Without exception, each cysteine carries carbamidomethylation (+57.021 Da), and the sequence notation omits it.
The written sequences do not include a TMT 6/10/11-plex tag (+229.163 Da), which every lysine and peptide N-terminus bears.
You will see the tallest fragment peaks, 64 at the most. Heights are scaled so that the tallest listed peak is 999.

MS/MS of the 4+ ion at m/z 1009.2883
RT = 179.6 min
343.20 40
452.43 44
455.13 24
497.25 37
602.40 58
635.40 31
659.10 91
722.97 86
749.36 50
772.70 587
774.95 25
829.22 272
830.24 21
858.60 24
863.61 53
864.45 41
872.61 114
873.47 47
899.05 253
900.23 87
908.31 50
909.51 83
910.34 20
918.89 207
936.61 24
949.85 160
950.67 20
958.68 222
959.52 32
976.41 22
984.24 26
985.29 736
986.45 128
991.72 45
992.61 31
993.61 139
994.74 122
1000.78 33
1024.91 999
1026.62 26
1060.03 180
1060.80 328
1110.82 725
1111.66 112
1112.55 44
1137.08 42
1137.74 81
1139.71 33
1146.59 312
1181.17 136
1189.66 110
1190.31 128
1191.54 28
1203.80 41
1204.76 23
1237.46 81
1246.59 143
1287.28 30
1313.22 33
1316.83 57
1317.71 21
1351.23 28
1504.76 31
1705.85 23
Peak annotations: y3 +PAR = 343.20, y8 = 909.51, y17^2 = 918.89, y19^2 +PD = 1024.91, y20^2 +A = 1060.03, y21^2 +T = 1110.82, y23^2 +SA = 1189.66, y24^2 +L = 1246.59, b3 +YIE = 635.40, b4 +N = 749.36, b6 +PF = 993.61, b8 +PL = 1203.80, b9 +L = 1316.83, b9^2 = 659.10, b10^2 +Q = 722.97, b11^2 +V = 772.70, b12^2 +L = 829.22, b13^2 +S = 872.61, b15^2 +AT = 958.68, y24-H2O^2 = 1237.46, b19-H2O^2 = 1139.71, y8 13C = 910.34, b8 13C = 1204.76, b9 13C = 1317.71
What it could be:
1. YIENPFPLLQVLSATAPDPALTGQPFDPTRPDPAR (90%)
Modifications: only the fixed ones
Chemical formula: C182[13C]4H286N45[15N]O54
Calculated mass: 4033.1152 Da
Mass error: +2.2 ppm
Matched intensity: 55%
Bonds covered: 15 of 34
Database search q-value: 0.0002
Source protein: Phosphoenolpyruvate synthase (PAPYR_7372, A0ABQ8UFK7)
Position in protein: 1063-1097
Protein's organism: Paratrimastix pyriformis
Residues the ladder does not order: Y1-E3, P5-F6, P7-L8, P17-D18, P19-D27, P28-D32, P33-R35

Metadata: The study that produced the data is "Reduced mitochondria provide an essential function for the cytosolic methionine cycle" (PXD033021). Sample organism: Paratrimastix pyriformis. Conditions of this sample: material: cells; tmt channels: differential centrifugation subcellular fractions (LOPIT). The protein sample was treated with trypsin for digestion. The measurements used Orbitrap Fusion as the mass spectrometer and CID for fragmentation. Expect fragment mass errors of up to 0.5 m/z.